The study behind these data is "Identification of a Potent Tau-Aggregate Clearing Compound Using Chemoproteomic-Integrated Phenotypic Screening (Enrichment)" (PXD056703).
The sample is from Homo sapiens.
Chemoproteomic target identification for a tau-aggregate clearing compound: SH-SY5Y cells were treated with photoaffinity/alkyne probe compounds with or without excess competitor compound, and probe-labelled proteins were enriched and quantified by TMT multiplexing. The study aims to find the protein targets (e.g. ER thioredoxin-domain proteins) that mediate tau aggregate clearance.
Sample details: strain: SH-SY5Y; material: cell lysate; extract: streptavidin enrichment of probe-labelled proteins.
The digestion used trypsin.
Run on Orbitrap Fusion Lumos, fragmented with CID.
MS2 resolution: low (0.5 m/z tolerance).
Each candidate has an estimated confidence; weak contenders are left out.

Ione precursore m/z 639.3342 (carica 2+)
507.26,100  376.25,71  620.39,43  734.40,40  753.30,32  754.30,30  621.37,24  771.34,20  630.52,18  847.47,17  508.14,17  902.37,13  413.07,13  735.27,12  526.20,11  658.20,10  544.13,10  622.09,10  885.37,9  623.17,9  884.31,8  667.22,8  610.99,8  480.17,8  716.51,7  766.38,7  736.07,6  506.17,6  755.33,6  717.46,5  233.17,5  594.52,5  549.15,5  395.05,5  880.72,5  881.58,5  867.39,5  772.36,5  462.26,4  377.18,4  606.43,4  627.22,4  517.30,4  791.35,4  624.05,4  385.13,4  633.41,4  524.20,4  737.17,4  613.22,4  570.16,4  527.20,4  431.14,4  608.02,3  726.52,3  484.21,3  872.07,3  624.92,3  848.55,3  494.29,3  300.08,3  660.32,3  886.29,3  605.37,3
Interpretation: EDGELNLMK(tmt)
Confidence: 99%
Other candidates: none found
PTMs: a TMT 6/10/11-plex tag on K9; Formula: C51[13C]4H93N12[15N]O19S; Monoisotopic mass: 1276.6536 Da; Precursor error: +0.2 ppm; Bonds covered: 6 of 8; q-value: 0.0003; Observed mass: 1276.654 Da
Matched peaks:
y_1	376.25
y_1 isotope	377.18
b_4-H2O	413.07
b_4	431.14
y_2	507.26
y_2 isotope	508.14
y_7++	517.30
b_5-H2O	526.20
b_5-H2O isotope	527.20
b_5	544.13
y_3	620.39
p-H2O++	630.52
b_6	658.20
y_4	734.40
y_4 isotope	735.27
b_7-H2O	753.30
b_7	771.34
b_7 isotope	772.36
y_5	847.47
y_5 isotope	848.55
b_8-H2O	884.31
b_8-NH3	885.37
b_8-NH3 isotope	886.29
b_8	902.37